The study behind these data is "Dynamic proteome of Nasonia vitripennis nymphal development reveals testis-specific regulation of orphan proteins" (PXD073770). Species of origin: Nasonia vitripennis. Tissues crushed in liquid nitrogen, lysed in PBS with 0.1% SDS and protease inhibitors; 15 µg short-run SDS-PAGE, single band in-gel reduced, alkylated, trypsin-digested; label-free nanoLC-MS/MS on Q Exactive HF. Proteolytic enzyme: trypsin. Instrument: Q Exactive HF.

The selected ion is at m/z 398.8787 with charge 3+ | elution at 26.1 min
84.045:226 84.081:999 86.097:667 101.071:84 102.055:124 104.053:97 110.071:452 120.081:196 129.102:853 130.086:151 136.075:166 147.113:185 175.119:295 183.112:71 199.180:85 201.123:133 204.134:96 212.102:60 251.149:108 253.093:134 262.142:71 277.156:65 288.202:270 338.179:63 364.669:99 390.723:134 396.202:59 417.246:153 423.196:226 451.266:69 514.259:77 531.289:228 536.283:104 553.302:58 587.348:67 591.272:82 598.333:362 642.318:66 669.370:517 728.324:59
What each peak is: [(175.119, "y1 +R"), (288.202, "y2 +I"), (417.246, "y3 +E"), (531.289, "y4 +N"), (423.196, "b4"), (212.102, "b4^2"), (536.283, "b5 +L"), (514.259, "y4-NH3"), (642.318, "y5-NH3"), (84.045, "Imm-E-H2O"), (86.097, "Imm-L/I"), (101.071, "Imm-Q"), (102.055, "Imm-E"), (110.071, "Imm-H")]
ID: AVHDLQNEIR
P(correct): 99%
Molecular formula: C50H83N17O17
Monoisotopic mass: 1193.6153 Da
Mass error: -0.8 ppm
Bonds covered: 6 of 9
Taxon: Nasonia vitripennis